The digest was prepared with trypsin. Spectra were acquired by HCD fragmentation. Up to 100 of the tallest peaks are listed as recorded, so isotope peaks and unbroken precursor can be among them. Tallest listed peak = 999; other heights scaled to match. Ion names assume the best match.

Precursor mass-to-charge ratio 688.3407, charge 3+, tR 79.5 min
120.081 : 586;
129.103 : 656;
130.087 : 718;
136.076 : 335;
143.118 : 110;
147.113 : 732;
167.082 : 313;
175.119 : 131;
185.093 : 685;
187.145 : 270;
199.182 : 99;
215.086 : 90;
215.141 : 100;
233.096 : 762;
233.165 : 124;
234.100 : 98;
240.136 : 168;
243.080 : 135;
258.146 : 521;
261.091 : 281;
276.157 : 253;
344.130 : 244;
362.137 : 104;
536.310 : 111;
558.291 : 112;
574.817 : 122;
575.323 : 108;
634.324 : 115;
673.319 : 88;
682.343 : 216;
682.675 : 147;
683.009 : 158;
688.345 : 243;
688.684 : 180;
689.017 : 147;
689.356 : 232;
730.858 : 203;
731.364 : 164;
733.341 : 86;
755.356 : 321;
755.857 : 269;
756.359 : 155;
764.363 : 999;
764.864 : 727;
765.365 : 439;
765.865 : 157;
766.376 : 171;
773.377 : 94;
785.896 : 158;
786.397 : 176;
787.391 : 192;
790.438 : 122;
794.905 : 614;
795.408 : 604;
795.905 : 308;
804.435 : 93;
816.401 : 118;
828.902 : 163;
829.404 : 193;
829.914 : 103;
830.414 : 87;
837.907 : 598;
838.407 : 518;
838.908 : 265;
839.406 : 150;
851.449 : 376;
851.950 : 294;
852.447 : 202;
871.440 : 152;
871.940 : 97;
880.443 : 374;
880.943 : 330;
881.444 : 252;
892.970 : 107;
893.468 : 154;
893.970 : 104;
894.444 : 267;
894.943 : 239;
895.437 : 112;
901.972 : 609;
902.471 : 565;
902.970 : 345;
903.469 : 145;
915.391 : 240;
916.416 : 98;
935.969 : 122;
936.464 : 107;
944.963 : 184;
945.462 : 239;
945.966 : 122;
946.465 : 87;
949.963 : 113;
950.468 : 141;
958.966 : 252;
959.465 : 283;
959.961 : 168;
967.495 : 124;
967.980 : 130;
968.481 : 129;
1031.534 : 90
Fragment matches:
147.113,y1
276.157,y2
536.310,y4
574.817,y9(2+)
794.905,y13(2+)
851.449,y14(2+)
901.972,y15(2+)
967.495,y16(2+)
261.091,b2
362.137,b3
915.391,b8
764.363,b13(2+)
894.444,b15(2+)
958.966,b16(2+)
129.103,y1-18
130.087,y1-17
258.146,y2-18
634.324,y10-18(2+)
785.896,y13-18(2+)
786.397,y13-17(2+)
892.970,y15-18(2+)
893.468,y15-17(2+)
243.080,b2-18
344.130,b3-18
755.356,b13-18(2+)
949.963,b16-18(2+)
233.096,a2
682.343,parent-18(3+)
688.345,parent(3+)
187.145,internal-TL-28
215.141,internal-TL
120.081,immonium F
234.100,a2 iso1
575.323,y9(2+) iso1
682.675,parent-18(3+) iso1
683.009,parent-18(3+) iso2
688.684,parent(3+) iso1
689.017,parent(3+) iso2
689.356,parent(3+) iso3
755.857,b13-18(2+) iso1
756.359,b13-18(2+) iso2
764.864,b13(2+) iso1
765.365,b13(2+) iso2
765.865,b13(2+) iso3
795.408,y13(2+) iso1
795.905,y13(2+) iso2
851.950,y14(2+) iso1
852.447,y14(2+) iso2
893.970,y15-17(2+) iso1
894.943,b15(2+) iso1
895.437,b15(2+) iso2
902.471,y15(2+) iso1
902.970,y15(2+) iso2
903.469,y15(2+) iso3
950.468,b16-18(2+) iso1
959.465,b16(2+) iso1
959.961,b16(2+) iso2
Assignment: EMTLGFVDLLRDDFIEK with a sodium ion in place of a proton (+21.982 Da) (unlocalised)
Assignment confidence: fairly confident, 90%
Precursor neutral mass: 2062.000 Da